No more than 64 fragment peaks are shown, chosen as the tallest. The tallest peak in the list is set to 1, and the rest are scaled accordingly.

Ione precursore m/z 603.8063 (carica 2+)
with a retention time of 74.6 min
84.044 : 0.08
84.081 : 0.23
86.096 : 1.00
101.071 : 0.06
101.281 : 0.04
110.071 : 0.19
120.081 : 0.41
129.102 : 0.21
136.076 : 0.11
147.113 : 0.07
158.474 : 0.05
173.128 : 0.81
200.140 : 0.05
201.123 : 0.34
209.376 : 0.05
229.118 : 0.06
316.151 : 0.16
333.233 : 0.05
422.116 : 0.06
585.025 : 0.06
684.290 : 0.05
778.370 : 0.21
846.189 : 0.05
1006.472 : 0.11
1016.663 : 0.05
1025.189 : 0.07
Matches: {"SLDIDSLNAMK": 0.90}
Mods: none; Precursor error: +1.5 ppm; Bond coverage: 4 of 10; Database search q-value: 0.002; Organism: Helicobacter pylori
Fragment matches:
- y1, 147.113
- y7, 778.370
- y9, 1006.472
- b2, 201.123
- b3, 316.151
- y1-H2O, 129.102
- a2, 173.128
- int(LD), 229.118
- immonium K-NH3, 84.081
- immonium L/I, 86.096

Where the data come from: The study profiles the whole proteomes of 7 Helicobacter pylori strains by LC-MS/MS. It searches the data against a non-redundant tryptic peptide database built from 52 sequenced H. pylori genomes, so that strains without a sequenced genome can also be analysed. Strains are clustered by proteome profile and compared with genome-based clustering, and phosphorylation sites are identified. The sample: organism: Helicobacter pylori. Proteins were cut into peptides with trypsin.